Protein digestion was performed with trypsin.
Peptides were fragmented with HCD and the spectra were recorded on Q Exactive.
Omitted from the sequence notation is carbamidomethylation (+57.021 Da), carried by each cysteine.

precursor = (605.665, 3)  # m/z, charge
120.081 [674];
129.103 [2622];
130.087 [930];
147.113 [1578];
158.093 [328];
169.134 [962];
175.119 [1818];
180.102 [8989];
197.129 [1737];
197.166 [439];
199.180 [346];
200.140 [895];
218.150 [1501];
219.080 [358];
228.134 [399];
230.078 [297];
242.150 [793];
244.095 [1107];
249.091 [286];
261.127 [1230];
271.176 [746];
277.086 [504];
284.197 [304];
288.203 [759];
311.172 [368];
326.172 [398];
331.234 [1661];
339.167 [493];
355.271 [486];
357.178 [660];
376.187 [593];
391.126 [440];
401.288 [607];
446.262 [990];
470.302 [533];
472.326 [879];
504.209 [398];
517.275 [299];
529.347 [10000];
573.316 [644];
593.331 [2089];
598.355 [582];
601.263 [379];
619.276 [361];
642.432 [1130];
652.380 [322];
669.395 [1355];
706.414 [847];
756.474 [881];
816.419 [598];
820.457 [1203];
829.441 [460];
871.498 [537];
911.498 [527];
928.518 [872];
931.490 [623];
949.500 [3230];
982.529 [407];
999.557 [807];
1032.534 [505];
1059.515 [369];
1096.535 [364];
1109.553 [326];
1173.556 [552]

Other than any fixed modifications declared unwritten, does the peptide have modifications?
Yes. Modification(s): oxidation on M7.

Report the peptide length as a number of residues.
The peptide is 17 residues long.

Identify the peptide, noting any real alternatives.
KLLDQAM[Oxidation]AGDNIGALLR
Estimated confidence: secure

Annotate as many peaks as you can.
175.119 [y1]; 288.203 [y2]; 401.288 [y3]; 472.326 [y4]; 529.347 [y5]; 642.432 [y6]; 756.474 [y7]; 871.498 [y8]; 928.518 [y9]; 999.557 [y10]; 355.271 [b3]; 470.302 [b4]; 598.355 [b5]; 669.395 [b6]; 816.419 [b7]; 1059.515 [b10]; 1173.556 [b11]; 158.093 [y1-NH3]; 271.176 [y2-NH3]; 911.498 [y9-NH3]; 982.529 [y10-NH3]; 169.134 [b3-H2O++]; 242.150 [int IGA]; 244.095 [int AGD]; 357.178 [int LDQ]; 391.126 [int M[Oxidation]AGD]

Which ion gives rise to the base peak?
m/z 529.347 is y5: the last 5 residues (GALLR), charge 1+.

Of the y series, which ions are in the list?
y1, y2, y3, y4, y5, y6, y7, y8, y9 and y10.

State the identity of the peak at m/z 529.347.
Ion y5 is the peak at m/z 529.347: the last 5 residues (GALLR), charge 1+.